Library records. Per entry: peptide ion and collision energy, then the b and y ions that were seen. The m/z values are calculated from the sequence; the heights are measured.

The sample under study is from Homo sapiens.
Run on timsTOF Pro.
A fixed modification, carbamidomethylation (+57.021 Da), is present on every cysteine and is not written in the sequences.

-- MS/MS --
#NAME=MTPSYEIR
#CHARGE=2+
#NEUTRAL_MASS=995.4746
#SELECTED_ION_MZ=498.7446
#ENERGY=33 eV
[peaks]
288.203	36 = y2
417.246	6 = y3
580.309	100 = y4
667.341	47 = y5
764.394	29 = y6
865.441	49 = y7

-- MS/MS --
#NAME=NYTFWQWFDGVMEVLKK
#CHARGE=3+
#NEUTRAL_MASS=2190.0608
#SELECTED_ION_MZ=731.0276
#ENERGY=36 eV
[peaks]
379.161	43 = b3
388.292	100 = y3
452.270	49 = y8^2
487.360	49 = y4
616.403	60 = y5
747.443	30 = y6
833.427	41 = y13^2
840.367	13 = b6
846.512	44 = y7
903.533	47 = y8
957.485	25 = y15^2
1018.560	33 = y9
1022.985	70 = b16^2
1026.447	17 = b7
1165.629	68 = y10

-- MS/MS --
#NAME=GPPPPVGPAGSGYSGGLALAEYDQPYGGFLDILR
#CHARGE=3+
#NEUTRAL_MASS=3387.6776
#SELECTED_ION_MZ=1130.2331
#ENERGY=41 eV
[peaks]
516.314	74 = y4
545.308	93 = b6
575.816	63 = y10^2
602.330	73 = b7
629.398	57 = y5
770.420	82 = b9
776.466	60 = y6
778.891	27 = y13^2
833.488	56 = y7
878.931	78 = y15^2
890.509	60 = y8
914.473	69 = b11
935.473	62 = y16^2
1053.573	41 = y9
1056.044	70 = y19^2
1150.625	100 = y10
1221.590	9 = b14
1448.717	47 = b17

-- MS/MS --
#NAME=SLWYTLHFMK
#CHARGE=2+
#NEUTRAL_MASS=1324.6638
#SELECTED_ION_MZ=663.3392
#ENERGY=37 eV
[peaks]
387.203	100 = b3
425.222	90 = y3
562.281	94 = y4
651.314	63 = b5
675.365	88 = y5
764.398	71 = b6
776.412	66 = y6
939.476	70 = y7
1048.525	59 = b8
1125.555	92 = y8
1238.639	12 = y9

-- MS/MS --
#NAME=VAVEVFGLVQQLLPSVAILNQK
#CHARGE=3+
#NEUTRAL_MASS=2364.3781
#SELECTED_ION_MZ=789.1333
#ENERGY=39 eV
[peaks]
389.214	19 = y3
485.290	100 = y9^2
498.292	39 = b5
615.382	57 = y5
645.361	71 = b6
815.466	17 = b8
914.535	55 = b9
969.573	26 = y9

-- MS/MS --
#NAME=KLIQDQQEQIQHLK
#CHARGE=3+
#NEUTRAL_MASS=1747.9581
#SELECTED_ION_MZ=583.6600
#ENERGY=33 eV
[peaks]
355.270	89 = b3
483.329	73 = b4
525.314	94 = y4
638.398	57 = y5
726.414	100 = b6
754.397	91 = y12^2
766.457	59 = y6
854.473	45 = b7
895.500	42 = y7
1266.644	36 = y10

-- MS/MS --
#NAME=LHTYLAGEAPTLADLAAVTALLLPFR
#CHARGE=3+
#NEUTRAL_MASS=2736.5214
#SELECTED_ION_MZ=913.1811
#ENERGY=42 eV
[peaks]
352.198	58 = b3
419.240	77 = y3
465.792	31 = y8^2
515.261	53 = b4
532.324	76 = y4
628.345	51 = b5
634.338	13 = b12^2
645.408	44 = y5
669.856	53 = b13^2
699.382	81 = b6
700.419	24 = y13^2
727.370	52 = b14^2
756.404	33 = b7
758.492	93 = y6
783.912	46 = b15^2
819.430	45 = b16^2
829.529	28 = y7
854.949	100 = b17^2
885.446	48 = b8
891.530	32 = y17^2
904.483	38 = b18^2
930.577	85 = y8
956.484	53 = b9
1029.646	60 = y9
1047.068	54 = b21^2
1100.683	15 = y10
1154.584	15 = b11
1160.152	5 = b23^2
1171.720	52 = y11
1284.804	5 = y12
1399.831	29 = y13
1453.732	30 = b14

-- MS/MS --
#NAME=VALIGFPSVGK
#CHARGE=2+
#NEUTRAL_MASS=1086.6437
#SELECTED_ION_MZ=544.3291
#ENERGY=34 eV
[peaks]
284.197	22 = b3
303.203	100 = y3
390.235	49 = y4
454.302	40 = b5
487.287	61 = y5
634.356	79 = y6
691.377	43 = y7
804.461	45 = y8
917.545	44 = y9
988.583	13 = y10

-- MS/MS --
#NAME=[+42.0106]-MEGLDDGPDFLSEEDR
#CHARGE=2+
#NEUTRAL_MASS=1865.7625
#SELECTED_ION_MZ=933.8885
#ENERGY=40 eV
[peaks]
303.101	69 = b2
360.122	81 = b3
419.188	23 = y3
473.206	41 = b4
548.231	36 = y4
588.233	31 = b5
635.263	100 = y5
703.260	12 = b6
748.347	16 = y6
760.282	32 = b7
895.416	21 = y7
1107.495	52 = y9
1164.517	10 = y10
1279.544	30 = y11
1394.571	17 = y12

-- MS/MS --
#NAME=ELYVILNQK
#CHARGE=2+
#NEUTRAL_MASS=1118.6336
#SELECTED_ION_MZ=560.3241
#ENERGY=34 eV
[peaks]
275.171	70 = y2
389.214	100 = y3
406.197	65 = b3
502.298	80 = y4
615.382	41 = y5
714.451	86 = y6
877.514	46 = y7
990.598	53 = y8

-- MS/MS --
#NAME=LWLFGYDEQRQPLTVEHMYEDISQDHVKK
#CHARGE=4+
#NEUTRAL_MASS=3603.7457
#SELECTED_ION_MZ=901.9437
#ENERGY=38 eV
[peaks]
300.171	90 = b2
413.255	55 = b3
511.335	66 = y4
617.345	55 = b5
626.362	73 = y5
754.421	21 = y6
841.453	84 = y7
979.967	52 = y16^2
1024.477	38 = b8
1069.564	60 = y9
1085.036	100 = y18^2

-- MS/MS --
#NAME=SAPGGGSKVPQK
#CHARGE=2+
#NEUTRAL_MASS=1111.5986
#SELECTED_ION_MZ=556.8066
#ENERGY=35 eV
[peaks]
372.224	95 = y3
642.321	100 = b8
741.389	88 = b9
800.462	63 = y8
857.484	73 = y9
954.537	33 = y10

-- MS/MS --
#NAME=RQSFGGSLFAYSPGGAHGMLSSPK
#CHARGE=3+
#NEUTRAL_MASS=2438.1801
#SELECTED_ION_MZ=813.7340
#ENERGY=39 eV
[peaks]
428.721	95 = y8^2
490.751	89 = b9^2
526.270	81 = b10^2
531.314	39 = y5
569.787	79 = y12^2
613.303	92 = y13^2
651.317	69 = b12^2
719.376	75 = y7
720.342	100 = b7
833.426	41 = b8
856.435	92 = y8
980.495	47 = b9
1011.486	8 = b20^2
1051.532	53 = b10
1098.518	75 = b22^2
1138.567	69 = y12
1225.599	35 = y13
1301.627	13 = b12